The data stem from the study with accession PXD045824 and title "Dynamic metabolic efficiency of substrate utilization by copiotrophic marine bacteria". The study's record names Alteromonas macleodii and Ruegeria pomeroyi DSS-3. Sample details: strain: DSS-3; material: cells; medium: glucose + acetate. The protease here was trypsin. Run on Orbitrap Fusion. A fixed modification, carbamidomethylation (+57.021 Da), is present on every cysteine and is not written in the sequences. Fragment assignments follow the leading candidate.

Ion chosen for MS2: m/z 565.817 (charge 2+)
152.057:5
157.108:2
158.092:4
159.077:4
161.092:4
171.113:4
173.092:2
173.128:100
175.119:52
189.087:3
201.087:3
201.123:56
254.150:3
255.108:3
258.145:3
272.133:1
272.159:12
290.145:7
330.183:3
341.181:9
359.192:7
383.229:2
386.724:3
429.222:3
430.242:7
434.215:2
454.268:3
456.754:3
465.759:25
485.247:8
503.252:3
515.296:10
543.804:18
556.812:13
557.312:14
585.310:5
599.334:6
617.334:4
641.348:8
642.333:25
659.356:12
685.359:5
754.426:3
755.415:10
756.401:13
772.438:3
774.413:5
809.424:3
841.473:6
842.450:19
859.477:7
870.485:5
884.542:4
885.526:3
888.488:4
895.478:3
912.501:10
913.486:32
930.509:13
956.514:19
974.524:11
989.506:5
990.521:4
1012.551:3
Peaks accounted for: 175.12 y1, 290.15 y2, 659.36 y6, 330.18 y6 2+, 772.44 y7, 386.72 y7 2+, 859.48 y8, 430.24 y8 2+, 930.51 y9, 465.76 y9 2+, 515.30 y10 2+, 201.12 b2, 272.16 b3, 359.19 b4, 956.51 b10, 157.11 y1-H2O, 158.09 y1-NH3, 272.13 y2-H2O, 429.22 y3-NH3, 585.31 y5-NH3, 641.35 y6-H2O, 642.33 y6-NH3, 754.43 y7-H2O, 755.42 y7-NH3, 842.45 y8-NH3, 912.50 y9-H2O, 913.49 y9-NH3, 456.75 y9-H2O 2+, 1012.55 y10-NH3, 254.15 b3-H2O, 341.18 b4-H2O, 454.27 b5-H2O, 173.13 a2, 556.81 precursor-H2O 2+, 159.08 int. AS, 171.11 int. VA, 258.15 int. VAS, 557.31 precursor-H2O 2+ isotope
Candidate sequences:
#1 TVASLGGVRDR (firm, 99%)
Molecular formula: C46H83N17O16 | Matched intensity: 80% | Cleavages seen: 7 of 10 | Protein: Uncharacterized protein (SPO0311, Q5LXA5) | Location: 259-269 | Taxon: Ruegeria pomeroyi | Observed mass: 1129.619 Da | Residues whose order the peaks leave open: G6-R9